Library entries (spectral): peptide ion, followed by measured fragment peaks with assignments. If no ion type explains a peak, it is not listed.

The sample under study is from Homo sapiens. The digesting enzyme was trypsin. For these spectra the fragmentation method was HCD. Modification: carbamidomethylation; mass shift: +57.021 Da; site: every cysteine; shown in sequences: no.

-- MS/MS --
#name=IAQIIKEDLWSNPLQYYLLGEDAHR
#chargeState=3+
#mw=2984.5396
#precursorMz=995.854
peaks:
136.076|5 Imm-Y
157.133|4 a2
159.092|20 Imm-W
175.119|13 y1
183.149|12 internal-PL-CO
185.128|6 b2
200.103|4 internal-AQ
202.082|3 internal-SN
211.144|9 internal-PL
242.150|4 internal-QI
264.134|3 internal-QY-CO
292.129|3 internal-QY
299.137|4 internal-SNP
312.177|7 y2
313.186|38 b3
325.186|3 internal-NPL
327.134|5 internal-YY
339.202|35 internal-PLQ
383.215|24 y3
398.276|6 a4
412.220|3 internal-SNPL
426.271|26 b4
440.218|3 internal-YYL
453.245|4 internal-NPLQ
455.192|3 internal-QYY
486.256|3 internal-IKED
498.241|15 y4
502.267|6 internal-PLQY
511.360|4 a5
539.355|13 b5
605.845|5 b10++
618.802|3 y10++
627.282|13 y5
649.364|3 b11++
665.329|4 internal-PLQYY
666.293|3 y6-H2O
673.824|5 y11-H2O++
674.323|6 y11-NH3++
682.832|5 y11++
684.305|100 y6
697.378|10 b12-H2O++
706.379|6 b12++
754.909|9 b13++
779.385|8 y7-H2O
787.902|18 y13++
796.494|6 b7
797.387|64 y7
802.938|4 b14-NH3++
811.449|3 b14++
844.924|3 y14++
875.477|5 b15++
888.438|3 y15++
892.469|4 y8-H2O
910.472|50 y8
957.011|13 b16++
990.184|3 precursor-NH3+++
1024.604|24 b9
1038.543|3 b17++
1073.536|52 y9
1210.683|13 b10
1224.107|6 y20++
1236.600|56 y10
1279.704|3 b11-H2O
1297.714|7 b11
1337.185|3 y22++
1347.632|8 y11-NH3
1364.658|29 y11
1393.739|5 b12-H2O
1394.734|7 b12-NH3
1411.758|25 b12
1477.736|6 y12
1574.796|12 y13
1621.886|3 b14
Match probability: 0.99

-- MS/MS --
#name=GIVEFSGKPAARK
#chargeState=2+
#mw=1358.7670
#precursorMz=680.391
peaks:
120.081|2 Imm-F
129.102|21 y1-H2O
130.087|2 y1-NH3
143.082|9 internal-AA
143.118|36 a2
147.113|2 y1
171.113|38 b2
186.124|3 internal-GK
201.124|10 internal-VE-CO
229.119|29 internal-VE
270.181|41 b3
273.156|8 internal-SGK
357.222|2 y3-NH3
371.230|9 a4
376.187|4 internal-VEF
399.223|23 b4
407.751|4 y8++
481.283|23 y9++
525.319|7 y5-NH3
536.801|9 y10-H2O++
542.341|100 y5
545.802|23 y10++
595.339|41 y11++
607.343|3 b12++
607.843|4 b12++ iso1
633.326|10 b6
670.437|10 y6
671.387|9 precursor-H2O++
727.458|52 y7
797.459|3 y8-NH3
814.491|77 y8
961.561|67 y9
1072.598|3 y10-H2O
1073.582|6 y10-NH3
1090.600|52 y10
1189.668|13 y11
Match probability: 0.99

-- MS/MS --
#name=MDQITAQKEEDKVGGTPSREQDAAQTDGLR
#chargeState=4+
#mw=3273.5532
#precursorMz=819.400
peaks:
244.094|6 internal-DQ
247.075|9 b2
345.225|39 y3
347.140|2 a3
375.133|49 b3
460.224|6 a4
488.217|6 b4
660.313|3 b6
709.333|5 b12++
758.874|10 b13++
772.370|19 y14++
815.145|11 precursor-NH3++++
815.397|11 b22+++
829.745|13 y23+++
831.436|23 y8
851.414|11 y16++
871.413|5 y17-NH3++
872.429|6 y24+++
872.759|13 y24+++ iso1
879.922|100 y17++
896.110|13 y25+++
928.447|3 y9-H2O
929.463|54 y18++
967.490|15 y27+++
967.821|41 y27+++ iso1
993.506|17 y19++
1010.177|10 y28+++
1027.484|4 b9-H2O
1048.511|15 y29+++
1074.515|4 y10
1157.528|4 b10-NH3
1222.576|4 b22++
1289.563|5 b11
Match probability: 0.99

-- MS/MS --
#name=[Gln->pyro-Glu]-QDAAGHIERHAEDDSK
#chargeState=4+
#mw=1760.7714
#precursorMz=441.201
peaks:
129.102|63 y1-H2O
130.086|24 y1-NH3
147.113|30 y1
199.072|12 a2
216.135|12 y2-H2O
227.066|17 b2
234.145|100 y2
266.125|13 internal-AGH
270.109|8 a3
298.103|15 b3
308.172|3 internal-GHI
349.173|8 y3
446.212|11 y11+++
464.200|4 y4
465.220|28 y12+++
488.900|38 y13+++
512.577|26 y14+++
534.740|7 y9-H2O++
543.745|9 y9++
549.758|4 b10++
550.924|4 y15+++
563.226|4 b6
593.244|3 y5
600.285|28 y10++
668.811|3 y11++
697.329|10 y12++
732.845|3 y13++
Match probability: 0.99